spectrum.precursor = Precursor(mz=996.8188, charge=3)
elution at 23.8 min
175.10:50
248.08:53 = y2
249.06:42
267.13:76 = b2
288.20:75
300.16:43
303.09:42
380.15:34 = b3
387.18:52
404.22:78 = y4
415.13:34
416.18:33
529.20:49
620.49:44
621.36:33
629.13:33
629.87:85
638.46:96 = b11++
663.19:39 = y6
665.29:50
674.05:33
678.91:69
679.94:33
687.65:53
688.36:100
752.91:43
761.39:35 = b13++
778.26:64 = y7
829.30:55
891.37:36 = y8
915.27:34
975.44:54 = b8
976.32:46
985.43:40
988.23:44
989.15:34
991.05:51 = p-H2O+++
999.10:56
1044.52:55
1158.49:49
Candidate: EHLEKPIQVSNVFGQDEM(ox)IDC(cam)VGVTK (90%)
Modifications: oxidation on M18 and carbamidomethylation on C21 | Molecular formula: C128H206N34O44S2 | Monoisotopic mass: 2987.4369 Da | Error: -0.8 ppm | Intensity explained: 30% | Bond coverage: 10 of 25 | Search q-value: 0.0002 | Neutral mass: 2987.435 Da

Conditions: Organisms in this study: Drosophila melanogaster and Homo sapiens. The sample: strain: S2. The sample was digested using trypsin. The instrument used was Orbitrap Fusion. Expect fragment mass errors of up to 0.5 m/z.